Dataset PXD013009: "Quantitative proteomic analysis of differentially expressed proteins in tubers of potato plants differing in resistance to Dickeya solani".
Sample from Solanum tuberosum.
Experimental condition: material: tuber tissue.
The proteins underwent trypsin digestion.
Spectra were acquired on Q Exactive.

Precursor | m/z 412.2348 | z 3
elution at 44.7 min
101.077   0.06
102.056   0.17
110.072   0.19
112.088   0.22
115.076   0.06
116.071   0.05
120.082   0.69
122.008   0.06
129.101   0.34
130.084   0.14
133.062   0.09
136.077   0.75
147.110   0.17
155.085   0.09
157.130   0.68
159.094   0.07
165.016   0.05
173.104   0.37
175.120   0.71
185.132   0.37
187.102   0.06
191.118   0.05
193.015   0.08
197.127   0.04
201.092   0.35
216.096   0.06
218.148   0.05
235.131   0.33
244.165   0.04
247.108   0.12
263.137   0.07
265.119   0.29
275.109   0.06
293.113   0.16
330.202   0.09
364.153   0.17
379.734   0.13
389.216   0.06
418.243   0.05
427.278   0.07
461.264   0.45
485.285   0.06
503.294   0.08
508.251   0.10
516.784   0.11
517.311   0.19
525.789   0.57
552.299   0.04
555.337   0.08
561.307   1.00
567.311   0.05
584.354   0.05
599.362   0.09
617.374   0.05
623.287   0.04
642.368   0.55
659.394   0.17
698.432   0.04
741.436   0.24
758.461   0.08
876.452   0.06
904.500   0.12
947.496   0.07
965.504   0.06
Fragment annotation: y1 175.120, y5 659.394, y5++ 330.202, y6 758.461, y6++ 379.734, y7++ 461.264, y8++ 525.789, y9++ 561.307, b2 185.132, y3-NH3 427.278, y4-NH3 555.337, y5-NH3 642.368, y6-NH3 741.436, y7-NH3 904.500, y8-H2O++ 516.784, y9-H2O++ 552.299, int. SQ 216.096, int. EY-CO 265.119, int. EY 293.113, int. AEY 364.153, int. SQLR 485.285, imm(E) 102.056, imm(R-NH3) 112.088, imm(Y) 136.077
Best match: IAEYVSQLRR
Chance of being right: 99%
PTMs: none; Precursor error: -0.3 ppm; Matched intensity: 55%; Backbone bonds with an ion: 6 of 9